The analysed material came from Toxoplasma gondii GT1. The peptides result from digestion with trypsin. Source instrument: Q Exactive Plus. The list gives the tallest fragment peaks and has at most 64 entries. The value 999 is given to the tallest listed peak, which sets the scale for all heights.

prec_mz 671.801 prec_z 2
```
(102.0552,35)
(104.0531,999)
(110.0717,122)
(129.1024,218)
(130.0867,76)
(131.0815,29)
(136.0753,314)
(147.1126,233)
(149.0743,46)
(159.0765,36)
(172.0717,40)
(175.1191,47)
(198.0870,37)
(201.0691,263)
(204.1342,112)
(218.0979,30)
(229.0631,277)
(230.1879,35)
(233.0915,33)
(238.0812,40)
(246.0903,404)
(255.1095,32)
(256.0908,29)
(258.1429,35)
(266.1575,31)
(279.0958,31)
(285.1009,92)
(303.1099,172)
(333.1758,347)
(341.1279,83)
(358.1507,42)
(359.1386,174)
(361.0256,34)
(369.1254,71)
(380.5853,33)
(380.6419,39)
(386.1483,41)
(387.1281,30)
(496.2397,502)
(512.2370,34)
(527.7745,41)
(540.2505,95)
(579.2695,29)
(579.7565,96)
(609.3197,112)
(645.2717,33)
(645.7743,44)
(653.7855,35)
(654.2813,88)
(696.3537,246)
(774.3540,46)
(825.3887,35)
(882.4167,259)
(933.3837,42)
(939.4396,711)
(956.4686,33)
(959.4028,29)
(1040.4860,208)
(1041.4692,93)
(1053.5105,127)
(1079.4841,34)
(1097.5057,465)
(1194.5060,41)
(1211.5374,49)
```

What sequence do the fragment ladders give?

A neutral mass of 1341.587 Da follows from the precursor at m/z 671.801 with charge 2+.

y series, C-terminal residue first, counted from water plus a proton (19.018):
y1 147.1126: +128.0948 = K
y ion 333.1758: +186.0632 = maybe W, or A + D, or E + G; order not shown
y ion 496.2397: +163.0639 = Y
y ion 609.3197: +113.0800 = L/I
y ion 696.3537: +87.0340 = S
y ion 825.3887: +129.0350 = E
y ion 882.4167: +57.0280 = G
y ion 939.4396: +57.0229 = G
y ion 1040.4860: +101.0464 = T
y ion 1097.5057: +57.0197 = G
y ion 1211.5374: +114.0317 = N
Gap from the last y ion to MH+: 131.06 = M

b series, read from the N-terminus, starting from a proton (1.007):
b2 246.0903: +245.0830 = maybe M + N; order not shown
b3 303.1099: +57.0196 = G

Result: MNGTGGESLY[186.0632 Da]K, incomplete where a mass is shown. Leu and Ile weigh the same, so both are written L.

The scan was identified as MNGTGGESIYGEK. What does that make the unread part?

GE weighs 186.064, for the gap of 186.0632.
Calculated mass 1341.587 Da; observed 1341.587 Da.

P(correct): 0.99
Assignments: imm(M) (104.0531) | y9 (939.4396) | y4 (496.2397) | y11 (1097.5057) | b2 (246.0903) | y3 (333.1758) | imm(Y) (136.0753) | b2-NH3 (229.0631) | y8 (882.4167) | y6 (696.3537) | y1 (147.1126) | y1-H2O (129.1024) | y10 (1040.4860) | b3 (303.1099) | y5 (609.3197) | y11-H2O 2+ (540.2505) | b3-H2O (285.1009) | y1-NH3 (130.0867) | y12 (1211.5374) | b4-H2O (386.1483) | int. NG (172.0717) | int. GT (159.0765) | y2-H2O (258.1429) | y7 (825.3887) | imm(E) (102.0552) | y10-NH3 2+ (512.2370) | y11-H2O (1079.4841) | a2 (218.0979) | b4-NH3 (387.1281) | int. GT-CO (131.0815)